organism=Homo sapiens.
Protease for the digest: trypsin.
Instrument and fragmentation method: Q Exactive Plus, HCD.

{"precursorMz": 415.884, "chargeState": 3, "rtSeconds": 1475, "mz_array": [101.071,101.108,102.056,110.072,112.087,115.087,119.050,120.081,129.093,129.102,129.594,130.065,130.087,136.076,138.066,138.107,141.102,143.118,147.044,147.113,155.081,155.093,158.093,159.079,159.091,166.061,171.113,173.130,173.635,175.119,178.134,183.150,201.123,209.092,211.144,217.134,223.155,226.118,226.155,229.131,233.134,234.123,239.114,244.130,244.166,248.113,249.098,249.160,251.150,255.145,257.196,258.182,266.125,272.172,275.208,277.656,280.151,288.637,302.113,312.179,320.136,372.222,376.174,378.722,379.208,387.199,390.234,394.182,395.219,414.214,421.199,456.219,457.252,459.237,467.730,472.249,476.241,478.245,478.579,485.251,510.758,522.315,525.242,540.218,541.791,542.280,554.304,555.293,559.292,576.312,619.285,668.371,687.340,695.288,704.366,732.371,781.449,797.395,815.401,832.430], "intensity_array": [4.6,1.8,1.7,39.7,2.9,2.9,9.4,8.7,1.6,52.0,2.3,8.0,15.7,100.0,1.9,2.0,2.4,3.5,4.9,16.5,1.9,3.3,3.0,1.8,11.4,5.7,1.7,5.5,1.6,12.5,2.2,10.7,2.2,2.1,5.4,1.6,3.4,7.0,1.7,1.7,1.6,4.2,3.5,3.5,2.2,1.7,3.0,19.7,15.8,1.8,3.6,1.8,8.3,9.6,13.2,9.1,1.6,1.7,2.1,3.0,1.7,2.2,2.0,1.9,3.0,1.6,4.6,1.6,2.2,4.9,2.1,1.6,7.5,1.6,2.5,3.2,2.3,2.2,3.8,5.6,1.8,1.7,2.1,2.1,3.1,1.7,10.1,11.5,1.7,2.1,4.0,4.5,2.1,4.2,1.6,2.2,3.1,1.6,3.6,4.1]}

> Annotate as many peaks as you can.
101.071 imm Q, 101.108 imm K, 110.072 imm H, 129.102 y_1-H2O, 129.594 y_2-NH3++, 130.087 y_1-NH3, 136.076 imm Y, 138.107 y_2++, 147.113 y_1, 159.091 imm W, 223.155 int. LH-CO, 244.130 int. DK, 249.160 a_2, 251.150 int. LH, 257.196 y_2-H2O, 258.182 y_2-NH3, 266.125 int. HQ, 275.208 y_2, 280.151 y_4-NH3++, 302.113 int. WD, 372.222 y_3-H2O, 379.208 int. LHQ, 390.234 y_3, 394.182 int. HQQ, 414.214 b_3, 476.241 y_7-H2O++, 485.251 y_7++, 525.242 b_4-NH3, 541.791 y_8++, 559.292 y_4-NH3, 576.312 y_4, 687.340 y_5-NH3, 704.366 y_5, 815.401 y_6-NH3, 832.430 y_6

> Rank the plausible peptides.
1) YLHQQWDKK (0.99)

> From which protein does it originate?
DET1- and DDB1-associated protein 1 (DDA1, Q9BW61), residues 58 to 66.

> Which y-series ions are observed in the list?
y1, y2, y3, y4, y5, y6, y7 and y8.

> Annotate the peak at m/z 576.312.
Peak at m/z 576.312, assigned y_4: the last 4 residues (WDKK), charge 1+.